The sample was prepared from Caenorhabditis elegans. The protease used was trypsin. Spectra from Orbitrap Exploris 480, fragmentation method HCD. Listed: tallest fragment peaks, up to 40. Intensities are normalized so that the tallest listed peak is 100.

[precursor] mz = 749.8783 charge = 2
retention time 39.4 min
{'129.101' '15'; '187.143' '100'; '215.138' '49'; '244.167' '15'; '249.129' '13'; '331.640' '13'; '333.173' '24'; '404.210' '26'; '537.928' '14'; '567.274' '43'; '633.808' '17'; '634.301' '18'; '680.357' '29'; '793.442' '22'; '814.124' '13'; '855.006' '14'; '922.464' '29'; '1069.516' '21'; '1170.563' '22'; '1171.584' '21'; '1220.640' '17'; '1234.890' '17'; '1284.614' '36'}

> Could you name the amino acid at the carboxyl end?
The residue is lysine (K).

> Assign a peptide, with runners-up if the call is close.
TLNTM(ox)ELIYAGEK
Confidence: very high, 99%
Other candidates: -

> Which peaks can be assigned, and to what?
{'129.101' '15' y1-H2O; '187.143' '100' a2; '215.138' '49' b2; '244.167' '15' ?; '249.129' '13' ?; '331.640' '13' ?; '333.173' '24' y3; '404.210' '26' y4; '537.928' '14' ?; '567.274' '43' y5; '633.808' '17' y11-H2O++; '634.301' '18' y11-NH3++; '680.357' '29' y6; '793.442' '22' y7; '814.124' '13' ?; '855.006' '14' ?; '922.464' '29' ?; '1069.516' '21' y9; '1170.563' '22' y10; '1171.584' '21' ?; '1220.640' '17' ?; '1234.890' '17' ?; '1284.614' '36' y11}

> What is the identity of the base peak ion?
m/z 187.143 is labelled a2, which refers to the first 2 residues (TL), charge 1+, minus CO.